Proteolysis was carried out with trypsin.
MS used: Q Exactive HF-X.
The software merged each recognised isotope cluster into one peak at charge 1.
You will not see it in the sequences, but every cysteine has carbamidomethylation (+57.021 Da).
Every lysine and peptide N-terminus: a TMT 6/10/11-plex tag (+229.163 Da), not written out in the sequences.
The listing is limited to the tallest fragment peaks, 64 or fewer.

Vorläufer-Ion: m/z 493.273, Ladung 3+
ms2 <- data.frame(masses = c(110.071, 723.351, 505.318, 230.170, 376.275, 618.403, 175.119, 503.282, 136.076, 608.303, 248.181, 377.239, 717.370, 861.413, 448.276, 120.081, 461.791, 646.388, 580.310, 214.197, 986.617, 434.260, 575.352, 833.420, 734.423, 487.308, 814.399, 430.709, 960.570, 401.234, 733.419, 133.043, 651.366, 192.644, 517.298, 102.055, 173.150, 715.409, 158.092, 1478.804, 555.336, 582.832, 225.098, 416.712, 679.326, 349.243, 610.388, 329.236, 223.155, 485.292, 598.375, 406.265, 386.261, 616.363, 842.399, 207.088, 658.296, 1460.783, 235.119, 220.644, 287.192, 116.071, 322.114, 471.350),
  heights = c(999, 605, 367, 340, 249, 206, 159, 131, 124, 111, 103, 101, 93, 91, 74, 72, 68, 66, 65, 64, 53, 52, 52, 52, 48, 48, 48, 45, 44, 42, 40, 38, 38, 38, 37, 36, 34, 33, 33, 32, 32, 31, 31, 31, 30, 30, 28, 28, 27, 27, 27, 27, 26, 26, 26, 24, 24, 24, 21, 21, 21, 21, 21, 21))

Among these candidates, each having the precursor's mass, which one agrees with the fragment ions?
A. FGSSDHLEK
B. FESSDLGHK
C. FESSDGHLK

Answer: A

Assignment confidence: 99%
Fragment assignments: 102.055 (immonium E); 110.071 (immonium H); 120.081 (immonium F); 230.170 (intact tag); 349.243 (a1); 376.275 (y1); 377.239 (b1); 406.265 (a2); 430.709 (b6(2+)); 434.260 (b2); 487.308 (y2-H2O); 503.282 (b3-H2O); 505.318 (y2); 618.403 (y3); 723.351 (b5); 842.399 (b6-H2O)